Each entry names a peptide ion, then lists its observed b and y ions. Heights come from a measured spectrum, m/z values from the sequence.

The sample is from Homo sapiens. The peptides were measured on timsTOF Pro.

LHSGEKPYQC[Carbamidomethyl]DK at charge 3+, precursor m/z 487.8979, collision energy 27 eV
251.150;458 "b2"
262.140;266 "y2"
405.676;706 "y6²⁺"
422.170;238 "y3"
469.724;477 "y7²⁺"
524.246;495 "b5"
550.229;477 "y4"
606.272;999 "y10²⁺"
652.341;348 "b6"
674.801;449 "y11²⁺"
713.292;907 "y5"
810.345;687 "y6"
938.440;477 "y7"
1124.504;92 "y9"

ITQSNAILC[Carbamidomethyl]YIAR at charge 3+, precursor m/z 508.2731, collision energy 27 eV
359.240;652 "y3"
522.303;339 "y4"
544.273;237 "b5"
615.310;694 "b6"
682.334;466 "y5"
728.394;102 "b7"
795.418;999 "y6"
908.502;220 "y7"

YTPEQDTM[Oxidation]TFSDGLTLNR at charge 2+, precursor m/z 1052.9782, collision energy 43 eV
265.118;485 "b2"
289.162;999 "y2"
402.246;660 "y3"
491.214;440 "b4"
503.294;446 "y4"
616.378;293 "y5"
619.272;508 "b5"
673.399;514 "y6"
734.299;350 "b6"
788.426;299 "y7"
875.458;299 "y8"
982.382;350 "b8"
1022.527;367 "y9"
1123.574;446 "y10"
1230.498;73 "b10"
1371.657;56 "y12"
1432.557;124 "b12"
1614.743;457 "y14"

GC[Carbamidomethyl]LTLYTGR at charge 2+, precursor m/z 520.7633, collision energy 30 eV
218.059;277 "b2"
333.188;214 "y3"
432.191;124 "b4"
496.251;328 "y4"
545.275;130 "b5"
609.336;719 "y5"
710.383;999 "y6"
823.467;254 "y7"

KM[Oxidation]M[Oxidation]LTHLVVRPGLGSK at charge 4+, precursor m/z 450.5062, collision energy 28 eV
234.145;582 "y2"
387.685;532 "b6²⁺"
404.250;345 "y4"
407.251;783 "y8²⁺"
423.173;582 "b3"
456.785;546 "y9²⁺"
461.272;819 "y5"
493.762;712 "b8²⁺"
513.327;999 "y10²⁺"
536.257;374 "b4"
543.296;496 "b9²⁺"
558.325;201 "y6"
581.856;439 "y11²⁺"
632.380;611 "y12²⁺"
688.922;604 "y13²⁺"
714.426;194 "y7"
762.440;719 "y14²⁺"
774.364;316 "b6"
813.494;676 "y8"
912.562;295 "y9"
1025.647;323 "y10"

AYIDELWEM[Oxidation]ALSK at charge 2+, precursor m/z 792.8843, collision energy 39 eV
234.145;999 "y2"
235.108;699 "b2"
347.229;423 "y3"
348.192;154 "b3"
418.266;85 "y4"
463.219;392 "b4"
565.301;622 "y5"
592.261;753 "b5"
694.344;838 "y6"
705.345;353 "b6"
880.423;653 "y7"
891.425;92 "b7"
993.507;369 "y8"
1020.467;77 "b8"
1122.550;369 "y9"
1167.503;407 "b9"
1237.577;315 "y10"
1350.661;177 "y11"

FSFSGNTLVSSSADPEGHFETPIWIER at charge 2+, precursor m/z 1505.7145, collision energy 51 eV
304.162;611 "y2"
417.246;999 "y3"
741.320;166 "b7"
813.462;721 "y6"
914.509;139 "y7"
953.473;500 "b9"
1043.552;513 "y8"
1190.620;666 "y9"
1400.633;347 "b14"
1497.686;763 "b15"

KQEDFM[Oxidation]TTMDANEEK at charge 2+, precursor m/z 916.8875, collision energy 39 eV
276.155;999 "y2"
386.203;400 "b3"
405.198;699 "y3"
501.230;255 "b4"
519.241;766 "y4"
590.278;533 "y5"
648.299;500 "b5"
705.305;311 "y6"
795.334;144 "b6"
836.345;699 "y7"
937.393;677 "y8"
1038.441;433 "y9"
1243.497;500 "b10"
1557.620;122 "b13"
1686.662;322 "b14"

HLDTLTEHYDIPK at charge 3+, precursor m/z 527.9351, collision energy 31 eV
244.166;398 "y2"
251.150;306 "b2"
357.250;184 "y3"
366.177;299 "b3"
386.703;265 "y6²⁺"
451.224;229 "y7²⁺"
467.225;531 "b4"
472.277;173 "y4"
474.233;675 "b8²⁺"
501.748;236 "y8²⁺"
555.764;221 "b9²⁺"
580.309;217 "b5"
608.814;232 "y10²⁺"
613.278;999 "b10²⁺"
635.340;254 "y5"
666.328;310 "y11²⁺"
681.357;265 "b6"
722.870;206 "y12²⁺"
772.399;343 "y6"
810.399;254 "b7"
947.458;188 "b8"
1002.489;192 "y8"

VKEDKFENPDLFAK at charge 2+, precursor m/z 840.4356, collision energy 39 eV
218.150;544 "y2"
228.171;613 "b2"
357.213;583 "b3"
365.218;999 "y3"
472.240;712 "b4"
478.302;979 "y4"
600.335;930 "b5"
690.382;752 "y6"
747.404;376 "b6"
804.425;455 "y7"
876.446;425 "b7"
933.468;485 "y8"
990.489;475 "b8"
1080.536;208 "y9"
1202.569;504 "b10"
1208.631;366 "y10"
1315.653;198 "b11"
1323.658;445 "y11"
1452.701;544 "y12"
1462.721;583 "b12"

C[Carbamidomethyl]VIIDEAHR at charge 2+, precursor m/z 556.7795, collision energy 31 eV
260.106;999 "b2"
312.178;294 "y2"
373.190;372 "b3"
383.215;434 "y3"
512.258;612 "y4"
601.301;527 "b5"
627.284;604 "y5"
740.369;619 "y6"
853.453;658 "y7"
952.521;635 "y8"

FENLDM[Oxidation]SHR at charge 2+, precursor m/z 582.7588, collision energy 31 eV
277.118;436 "b2"
312.178;539 "y2"
391.161;408 "b3"
399.210;327 "y3"
546.245;999 "y4"
619.272;379 "b5"
661.272;959 "y5"
766.308;161 "b6"
774.356;729 "y6"
888.399;454 "y7"
990.399;63 "b8"
1017.442;75 "y8"